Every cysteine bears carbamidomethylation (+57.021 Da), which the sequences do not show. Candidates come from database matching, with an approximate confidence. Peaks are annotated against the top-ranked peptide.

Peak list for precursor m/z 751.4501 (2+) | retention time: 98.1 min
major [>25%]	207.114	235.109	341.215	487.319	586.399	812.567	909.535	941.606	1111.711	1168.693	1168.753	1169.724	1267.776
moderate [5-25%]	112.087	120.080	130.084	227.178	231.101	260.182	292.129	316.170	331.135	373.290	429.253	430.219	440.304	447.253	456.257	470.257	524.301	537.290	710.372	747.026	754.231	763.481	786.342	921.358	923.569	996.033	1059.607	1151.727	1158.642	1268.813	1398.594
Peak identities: {"y4": 487.319, "y5 +V": 586.399, "y7 +LI": 812.567, "y8 +E": 941.606, "y10 +GL": 1111.711, "y11 +G": 1168.753, "y12 +V": 1267.776, "b2 +SF": 235.109, "y1-NH3": 130.084, "b3-H2O": 316.170, "a2": 207.114, "LI internal": 227.178, "imm(F)": 120.080}
ID: SFVGGLELIVNLLK
Match probability: 99%
PTMs: none
Monoisotopic mass: 1500.8916 Da
Precursor error: -3.9 ppm
Explained intensity: 52%
Cleavages seen: 7 of 13
Protein's organism: Pan troglodytes
Residues whose order the peaks leave open: S1-F2, G5-L6, N11-K14

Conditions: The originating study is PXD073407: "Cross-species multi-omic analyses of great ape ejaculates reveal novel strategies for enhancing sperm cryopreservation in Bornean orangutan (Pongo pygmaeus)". Species listed for the study: Pan troglodytes and Pongo pygmaeus. Experimental condition: material: sperm cells. The digest was prepared with trypsin. These spectra were measured on Orbitrap Fusion.